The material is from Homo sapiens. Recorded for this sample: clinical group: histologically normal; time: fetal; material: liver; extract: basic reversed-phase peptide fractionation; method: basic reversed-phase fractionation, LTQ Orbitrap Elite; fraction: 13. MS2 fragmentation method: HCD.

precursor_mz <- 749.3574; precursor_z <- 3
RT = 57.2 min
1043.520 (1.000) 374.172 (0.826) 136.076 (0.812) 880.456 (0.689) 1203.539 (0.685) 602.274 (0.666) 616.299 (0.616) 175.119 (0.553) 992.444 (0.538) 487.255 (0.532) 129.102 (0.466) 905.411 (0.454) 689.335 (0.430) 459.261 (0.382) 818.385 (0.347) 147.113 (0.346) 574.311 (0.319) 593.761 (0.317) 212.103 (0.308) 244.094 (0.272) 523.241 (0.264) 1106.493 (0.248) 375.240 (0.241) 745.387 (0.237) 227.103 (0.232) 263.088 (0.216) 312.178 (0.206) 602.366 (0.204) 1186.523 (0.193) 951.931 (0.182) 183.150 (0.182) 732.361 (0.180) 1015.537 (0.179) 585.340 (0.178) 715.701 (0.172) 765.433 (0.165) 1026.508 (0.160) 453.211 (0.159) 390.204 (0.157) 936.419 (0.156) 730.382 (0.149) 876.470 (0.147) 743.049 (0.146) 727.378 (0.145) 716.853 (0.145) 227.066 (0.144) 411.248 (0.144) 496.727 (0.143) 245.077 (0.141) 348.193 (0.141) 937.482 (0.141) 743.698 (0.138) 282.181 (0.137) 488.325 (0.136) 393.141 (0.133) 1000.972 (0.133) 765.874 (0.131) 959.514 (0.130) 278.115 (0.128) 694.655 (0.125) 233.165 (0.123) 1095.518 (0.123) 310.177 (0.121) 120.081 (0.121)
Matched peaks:
175.119: y1 +R
312.178: y2 +H
411.248: y3 +V
574.311: y4 +Y
689.335: y5 +D
818.385: y6 +E
905.411: y7 +S
453.211: y7^2
992.444: y8 +S
496.727: y8^2
1106.493: y9 +N
1203.539: y10 +P
602.274: y10^2
936.419: y15^2
375.240: b3 +KFV
488.325: b4 +I
602.366: b5 +N
765.433: b6 +Y
880.456: b7 +D
1043.520: b8 +Y
1186.523: y10-17
593.761: y10-17^2
585.340: b5-17
1026.508: b8-17
212.103: PN internal
227.066: ED-18 internal
245.077: ED internal
278.115: NY internal
393.141: NYD internal
120.081: imm F
136.076: imm Y
Putative IDs:
  KFVINYDYPNSSEDYVHR - confident, 99%
PTMs: none | Formula: C102H144N26O32 | Calculated mass: 2245.0440 Da | Precursor mass error: +2.8 ppm | Bond coverage: 15 of 17 | Protein: Probable ATP-dependent RNA helicase DDX17 (DDX17, Q92841) | Location: 488-505 | Precursor neutral mass: 2245.050 Da | Stretches of unproven order: K1-V3